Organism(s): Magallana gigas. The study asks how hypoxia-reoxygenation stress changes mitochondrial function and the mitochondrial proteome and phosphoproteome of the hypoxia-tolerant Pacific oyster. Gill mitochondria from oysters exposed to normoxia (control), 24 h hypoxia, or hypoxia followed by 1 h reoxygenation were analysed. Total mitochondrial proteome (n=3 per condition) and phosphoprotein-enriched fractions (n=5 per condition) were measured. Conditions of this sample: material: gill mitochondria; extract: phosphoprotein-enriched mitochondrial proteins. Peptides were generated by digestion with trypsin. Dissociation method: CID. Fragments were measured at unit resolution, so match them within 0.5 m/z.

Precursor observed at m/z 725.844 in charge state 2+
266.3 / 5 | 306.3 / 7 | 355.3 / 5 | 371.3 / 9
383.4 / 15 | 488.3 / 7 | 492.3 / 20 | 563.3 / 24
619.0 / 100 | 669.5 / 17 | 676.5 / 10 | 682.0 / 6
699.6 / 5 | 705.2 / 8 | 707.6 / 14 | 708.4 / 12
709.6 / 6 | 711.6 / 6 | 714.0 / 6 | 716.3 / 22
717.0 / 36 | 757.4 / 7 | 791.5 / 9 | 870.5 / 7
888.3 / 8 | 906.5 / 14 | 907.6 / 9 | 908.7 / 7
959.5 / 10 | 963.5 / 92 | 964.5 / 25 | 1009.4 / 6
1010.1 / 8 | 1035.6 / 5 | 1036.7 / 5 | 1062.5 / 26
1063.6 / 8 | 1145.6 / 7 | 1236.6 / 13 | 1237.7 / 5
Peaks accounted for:
ion	m/z
y2+	306.3
y3+	492.3
y4+	563.3
y5+	676.5
y6+	791.5
y7+	906.5
y8+	963.5
y9+	1062.5
y10+	1236.6
y10++	619.0
y11++	669.5
b4+	488.3
b9+	959.5
b10+	1145.6
b3-H2O+	371.3
b7-H2O+	757.4
b8-H2O+	870.5
precursor-H2O++	717.0
y7+ isotope	907.6
y8+ isotope	964.5
y9+ isotope	1063.6
y10+ isotope	1237.7
Likeliest peptide: ITC[Propionamide]VGDDIAWMR (90%)
Chemical formula: C62H99N17O19S2
Intensity explained: 76%
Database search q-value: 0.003
Observed mass: 1449.673 Da
Stretches of unproven order: M11-R12